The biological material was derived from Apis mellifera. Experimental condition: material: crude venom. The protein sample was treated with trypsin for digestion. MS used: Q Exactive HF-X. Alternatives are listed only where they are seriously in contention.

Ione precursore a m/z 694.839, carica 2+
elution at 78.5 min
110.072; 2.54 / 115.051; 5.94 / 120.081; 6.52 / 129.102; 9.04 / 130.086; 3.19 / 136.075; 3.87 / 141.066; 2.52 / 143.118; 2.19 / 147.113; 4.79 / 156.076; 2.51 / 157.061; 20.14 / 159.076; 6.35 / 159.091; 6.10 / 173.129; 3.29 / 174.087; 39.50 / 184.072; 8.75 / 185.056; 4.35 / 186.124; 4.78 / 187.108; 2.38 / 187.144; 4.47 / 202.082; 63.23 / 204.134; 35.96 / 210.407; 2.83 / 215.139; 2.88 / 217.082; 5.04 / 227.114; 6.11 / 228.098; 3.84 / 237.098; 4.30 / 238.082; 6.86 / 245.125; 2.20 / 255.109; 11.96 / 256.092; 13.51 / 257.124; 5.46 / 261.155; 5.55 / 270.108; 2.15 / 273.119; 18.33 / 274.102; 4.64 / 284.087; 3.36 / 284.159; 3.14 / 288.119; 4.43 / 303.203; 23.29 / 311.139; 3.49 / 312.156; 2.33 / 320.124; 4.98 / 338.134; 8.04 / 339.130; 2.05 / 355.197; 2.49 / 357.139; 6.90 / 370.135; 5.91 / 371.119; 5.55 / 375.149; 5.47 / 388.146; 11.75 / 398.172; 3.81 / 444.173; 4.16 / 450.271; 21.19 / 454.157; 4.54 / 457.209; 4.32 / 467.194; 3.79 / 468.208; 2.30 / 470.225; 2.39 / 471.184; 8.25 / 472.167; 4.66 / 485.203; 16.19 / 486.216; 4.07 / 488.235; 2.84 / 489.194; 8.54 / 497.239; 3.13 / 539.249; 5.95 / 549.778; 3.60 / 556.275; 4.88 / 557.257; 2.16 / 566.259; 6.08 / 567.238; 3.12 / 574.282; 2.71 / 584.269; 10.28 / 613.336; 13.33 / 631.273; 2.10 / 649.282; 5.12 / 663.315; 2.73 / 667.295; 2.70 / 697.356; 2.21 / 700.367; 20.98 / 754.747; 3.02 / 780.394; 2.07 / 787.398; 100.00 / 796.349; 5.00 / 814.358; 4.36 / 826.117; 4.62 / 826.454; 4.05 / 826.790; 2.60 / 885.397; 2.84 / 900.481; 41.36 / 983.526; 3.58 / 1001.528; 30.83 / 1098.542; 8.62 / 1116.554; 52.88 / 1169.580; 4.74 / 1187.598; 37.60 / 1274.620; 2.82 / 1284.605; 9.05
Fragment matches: 147.113 y_1+, 204.134 y_2+, 303.203 y_3+, 450.271 y_4+, 613.336 y_5+, 700.367 y_6+, 787.398 y_7+, 900.481 y_8+, 1001.528 y_9+, 1116.554 y_10+, 1187.598 y_11+, 1274.620 y_12+, 202.082 b_2+, 273.119 b_3+, 388.146 b_4+, 489.194 b_5+, 129.102 y_1-H2O+, 130.086 y_1-NH3+, 186.124 y_2-H2O+, 187.108 y_2-NH3+, 983.526 y_9-H2O+, 1098.542 y_10-H2O+, 549.778 y_10-H2O++, 1169.580 y_11-H2O+, 184.072 b_2-H2O+, 185.056 b_2-NH3+, 255.109 b_3-H2O+, 256.092 b_3-NH3+, 370.135 b_4-H2O+, 371.119 b_4-NH3+, 471.184 b_5-H2O+, 472.167 b_5-NH3+, 584.269 b_6-H2O+, 174.087 a_2+, 245.125 a_3+, 141.066 int. SA-H2O, 159.076 int. SA, 187.144 int. TI-CO, 215.139 int. TI, 217.082 int. DT, 270.108 int. ADT-H2O, 274.102 int. SAD, 288.119 int. ADT, 311.139 int. YF, 320.124 int. SSY-H2O, 338.134 int. SSY, 375.149 int. SADT, 398.172 int. SYF, 485.203 int. SSYF, 497.239 int. SYFV, 120.081 immonium F, 136.075 immonium Y
Match: NSADTISSYFVGK - confident
Mods: none
Chemical formula: C61H93N15O22
Calculated mass: 1387.6620 Da
Matched intensity: 78%
Bonds covered: 12 of 12
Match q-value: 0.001
Residues whose order the peaks leave open: none